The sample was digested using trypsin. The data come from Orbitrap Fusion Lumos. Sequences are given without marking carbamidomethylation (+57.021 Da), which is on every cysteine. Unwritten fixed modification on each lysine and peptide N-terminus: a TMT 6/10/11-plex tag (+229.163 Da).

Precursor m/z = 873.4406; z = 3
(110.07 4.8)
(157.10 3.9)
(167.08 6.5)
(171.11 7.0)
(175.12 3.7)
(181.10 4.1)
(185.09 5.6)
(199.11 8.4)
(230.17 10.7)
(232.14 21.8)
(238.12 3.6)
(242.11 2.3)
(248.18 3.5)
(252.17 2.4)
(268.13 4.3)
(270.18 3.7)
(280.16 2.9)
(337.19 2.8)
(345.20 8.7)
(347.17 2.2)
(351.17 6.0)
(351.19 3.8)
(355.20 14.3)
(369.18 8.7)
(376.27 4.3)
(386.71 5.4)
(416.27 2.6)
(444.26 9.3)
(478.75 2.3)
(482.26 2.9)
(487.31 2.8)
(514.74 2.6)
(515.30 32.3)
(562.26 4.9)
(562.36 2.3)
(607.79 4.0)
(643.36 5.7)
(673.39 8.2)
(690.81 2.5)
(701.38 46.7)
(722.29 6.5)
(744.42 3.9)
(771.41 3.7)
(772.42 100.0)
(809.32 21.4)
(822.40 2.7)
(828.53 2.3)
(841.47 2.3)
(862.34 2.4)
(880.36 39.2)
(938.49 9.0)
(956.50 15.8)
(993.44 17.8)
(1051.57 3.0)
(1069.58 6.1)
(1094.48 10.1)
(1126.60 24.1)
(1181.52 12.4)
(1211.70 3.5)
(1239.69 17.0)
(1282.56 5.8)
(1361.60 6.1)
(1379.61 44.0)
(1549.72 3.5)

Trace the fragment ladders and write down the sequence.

At charge 3+, a precursor m/z of 873.4406 gives a neutral mass of 2617.300 Da.

Reading from the C-terminal end, the y series starts at water plus a proton (19.018):
y1 175.12: +156.10 = R
y2 232.14: +57.02 = G
y3 347.17: +115.03 = D
y5 562.26: +215.09 = tentatively N + T, or Q + S, order unknown
y6 722.29: +160.03 = C(+57.02)
y7 809.32: +87.03 = S
y8 880.36: +71.04 = A
y9 993.44: +113.08 = L/I
y10 1094.48: +101.04 = T
y11 1181.52: +87.04 = S
y12 1282.56: +101.04 = T
y13 1379.61: +97.05 = P
y15 1549.72: +170.11 = tentatively A + V, or G + L/I, order unknown
MH+ exceeds the last y ion by 1068.59, corresponding to an unread stretch

Here is the b series, read from the N-terminus and starting from a proton (1.007):
b1 345.20: +344.19 = D with the terminal +229.16
b2 444.26: +99.06 = V
b3 515.30: +71.04 = A
b4 701.38: +186.08 = W
b5 772.42: +71.04 = A
b7 956.50: +184.08 = tentatively P + S, order unknown
b8 1069.58: +113.08 = L/I
b9 1126.60: +57.02 = G
b10 1239.69: +113.09 = L/I

Reading, N- to C-terminus: DVAWA(184.08 Da)LGLPTSTLASC(215.09 Da)DGR (unresolved stretches are given as masses). Read L as L or I.

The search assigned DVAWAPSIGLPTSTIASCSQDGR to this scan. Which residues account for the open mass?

- PS: calculated 184.085, observed 184.08
- SQ: calculated 215.091, observed 215.09
Total: 2617.301 Da calculated, 2617.300 Da from the precursor.

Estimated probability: 0.99
Marked peaks:
- int. PS-CO, 157.10
- int. PS-H2O, 167.08
- int. VA, 171.11
- y_1, 175.12
- int. PT-H2O, 181.10
- int. PS, 185.09
- int. PT, 199.11
- whole tag, 230.17
- y_2, 232.14
- y_4^2, 238.12
- b_1, 345.20
- y_3, 347.17
- int. PSIG, 355.20
- a_2, 416.27
- b_2, 444.26
- a_3, 487.31
- b_3, 515.30
- y_5, 562.26
- a_4, 673.39
- b_4, 701.38
- y_6, 722.29
- a_5, 744.42
- b_5, 772.42
- y_7, 809.32
- y_8-H2O, 862.34
- y_8, 880.36
- b_7-H2O, 938.49
- b_7, 956.50
- y_9, 993.44
- b_8-H2O, 1051.57
- b_8, 1069.58
- y_10, 1094.48
- b_9, 1126.60
- y_11, 1181.52
- a_10, 1211.70
- b_10, 1239.69
- y_12, 1282.56
- y_13-H2O, 1361.60
- y_13, 1379.61
- y_15, 1549.72